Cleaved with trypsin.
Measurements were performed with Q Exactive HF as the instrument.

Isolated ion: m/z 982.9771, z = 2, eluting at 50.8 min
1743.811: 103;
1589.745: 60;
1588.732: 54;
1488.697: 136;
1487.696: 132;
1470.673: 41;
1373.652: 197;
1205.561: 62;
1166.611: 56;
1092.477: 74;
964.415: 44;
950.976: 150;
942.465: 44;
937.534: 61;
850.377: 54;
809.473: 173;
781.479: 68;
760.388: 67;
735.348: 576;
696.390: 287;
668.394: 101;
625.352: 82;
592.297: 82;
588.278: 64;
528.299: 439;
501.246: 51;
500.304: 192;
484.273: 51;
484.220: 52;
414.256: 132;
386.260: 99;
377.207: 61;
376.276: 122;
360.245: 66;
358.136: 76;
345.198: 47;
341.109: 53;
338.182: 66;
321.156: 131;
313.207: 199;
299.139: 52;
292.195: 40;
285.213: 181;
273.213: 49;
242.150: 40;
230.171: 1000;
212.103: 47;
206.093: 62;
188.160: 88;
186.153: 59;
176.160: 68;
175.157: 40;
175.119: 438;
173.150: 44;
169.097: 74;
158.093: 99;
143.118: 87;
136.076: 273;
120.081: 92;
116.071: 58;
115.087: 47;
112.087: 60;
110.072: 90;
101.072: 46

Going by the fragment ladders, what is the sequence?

The neutral mass of the precursor (m/z 982.9771, 2+) is 1963.940 Da.

y series (read from the C-terminus; start 19.018, water plus a proton):
y1 175.119: +156.101 = R
y2 338.182: +163.063 = Y
y3 501.246: +163.064 = Y
y4 588.278: +87.032 = S
y5 735.348: +147.070 = F
y6 850.377: +115.029 = D
y7 964.415: +114.038 = N
y8 1092.477: +128.062 = Q
y9 1205.561: +113.084 = L/I
y11 1373.652: +168.091 = a mass that would fit A + P
y12 1487.696: +114.044 = N
y13 1588.732: +101.036 = T
Gap from the last y ion to MH+: 376.21 = M(+15.99) with the terminal +229.16

With a proton (1.007) as the starting point, the b ladder from the N-terminus reads:
b1 377.207: +376.200 = M(+15.99) with the terminal +229.16
b3 592.297: +215.090 = a mass that would fit N + T, or Q + S
b5 760.388: +168.091 = a mass that would fit A + P

Putting the steps together: (+229.16)-M(+15.99)TN(168.091 Da)LQNDFSYYR. This is not a full sequence. L is written for L/I.

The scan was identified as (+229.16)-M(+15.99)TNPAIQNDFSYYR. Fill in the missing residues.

PA weighs 168.090, for the gap of 168.091.
Total: 1963.930 Da calculated, 1963.940 Da from the precursor.

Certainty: very high
Fragment annotation: 175.119 [y1], 338.182 [y2], 501.246 [y3], 588.278 [y4], 735.348 [y5], 850.377 [y6], 964.415 [y7], 1092.477 [y8], 1205.561 [y9], 1373.652 [y11], 1487.696 [y12], 1588.732 [y13], 377.207 [b1], 592.297 [b3], 760.388 [b5], 158.093 [y1-NH3], 321.156 [y2-NH3], 484.220 [y3-NH3], 1470.673 [y12-NH3], 414.256 [b2-CH4SO], 528.299 [b3-CH4SO], 625.352 [b4-CH4SO], 696.390 [b5-CH4SO], 809.473 [b6-CH4SO], 937.534 [b7-CH4SO], 950.976 [precursor-CH4SO++], 358.136 [int. QND], 101.072 [imm Q], 112.087 [imm R-NH3], 120.081 [imm F], 136.076 [imm Y], 230.171 [whole tag], 1488.697 [y12 13C], 1589.745 [y13 13C]